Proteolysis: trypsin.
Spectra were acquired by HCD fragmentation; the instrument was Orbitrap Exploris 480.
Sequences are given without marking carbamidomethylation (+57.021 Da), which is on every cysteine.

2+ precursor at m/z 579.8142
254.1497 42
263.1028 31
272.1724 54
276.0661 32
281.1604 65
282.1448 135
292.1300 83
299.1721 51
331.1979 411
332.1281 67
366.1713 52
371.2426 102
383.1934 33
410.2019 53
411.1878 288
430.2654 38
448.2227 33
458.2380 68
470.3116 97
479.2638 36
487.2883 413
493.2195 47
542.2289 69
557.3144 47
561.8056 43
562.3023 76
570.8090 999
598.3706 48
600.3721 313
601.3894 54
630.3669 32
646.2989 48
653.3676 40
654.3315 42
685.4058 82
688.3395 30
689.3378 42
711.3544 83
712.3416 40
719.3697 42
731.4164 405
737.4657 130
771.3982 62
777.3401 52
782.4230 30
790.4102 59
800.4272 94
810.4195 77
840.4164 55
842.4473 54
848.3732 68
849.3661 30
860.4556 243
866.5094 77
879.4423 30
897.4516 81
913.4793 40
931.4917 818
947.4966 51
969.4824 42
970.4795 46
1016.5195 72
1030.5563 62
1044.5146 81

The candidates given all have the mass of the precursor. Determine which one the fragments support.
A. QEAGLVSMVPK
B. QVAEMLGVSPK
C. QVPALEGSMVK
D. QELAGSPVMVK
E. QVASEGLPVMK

Final answer: B, QVAEMLGVSPK.

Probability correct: 99%
Peak assignments: 570.8090 (prec-18^2); 931.4917 (y9); 487.2883 (y5); 331.1979 (y3); 731.4164 (y7); 600.3721 (y6); 411.1878 (b4-17); 860.4556 (y8); 282.1448 (b3-17); 711.3544 (b7-18); 897.4516 (b9-18); 810.4195 (b8-18); 542.2289 (b5-17); 332.1281 (internal AEM); 281.1604 (b3-18); 1030.5563 (y10); 842.4473 (y8-18); 410.2019 (b4-18); 299.1721 (b3); 654.3315 (b6-18); 913.4793 (y9-18); 430.2654 (y4)